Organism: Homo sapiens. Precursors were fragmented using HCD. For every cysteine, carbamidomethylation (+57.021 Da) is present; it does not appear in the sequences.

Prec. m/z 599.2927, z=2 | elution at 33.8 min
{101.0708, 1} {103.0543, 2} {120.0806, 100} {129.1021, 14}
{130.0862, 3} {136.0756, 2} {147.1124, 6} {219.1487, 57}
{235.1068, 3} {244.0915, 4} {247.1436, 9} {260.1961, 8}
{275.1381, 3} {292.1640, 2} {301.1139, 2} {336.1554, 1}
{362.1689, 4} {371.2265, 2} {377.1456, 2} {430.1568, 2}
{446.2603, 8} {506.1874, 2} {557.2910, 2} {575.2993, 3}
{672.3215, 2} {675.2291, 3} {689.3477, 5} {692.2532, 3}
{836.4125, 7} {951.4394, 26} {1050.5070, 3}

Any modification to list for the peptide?
No.

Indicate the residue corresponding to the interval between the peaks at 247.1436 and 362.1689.
The distance between the peaks is 115.0253, which fits the residue mass of aspartate (D), 115.0269.

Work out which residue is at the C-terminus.
K, that is, lysine.

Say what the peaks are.
mz,ion
147.11,y1
260.20,y2
446.26,y4
575.30,y5
689.35,y6
836.41,y7
951.44,y8
1050.51,y9
247.14,b2
362.17,b3
129.10,y1-18
130.09,y1-17
371.23,y3-18
557.29,y5-18
672.32,y6-17
219.15,a2
244.09,internal-NE
301.11,internal-NEG
377.15,internal-DFN
430.16,internal-NEGE
506.19,internal-DFNE
120.08,Imm-F

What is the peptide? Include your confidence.
FVDFNEGEIK
ID confidence: 0.99

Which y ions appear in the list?
y1, y2, y4, y5, y6, y7, y8 and y9.

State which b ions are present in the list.
b2 and b3.

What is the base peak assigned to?
Peak at m/z 120.0806, assigned Imm-F: the immonium ion of phenylalanine.

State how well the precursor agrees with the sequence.
Error -0.4 ppm vs. calculated m/z 599.2930.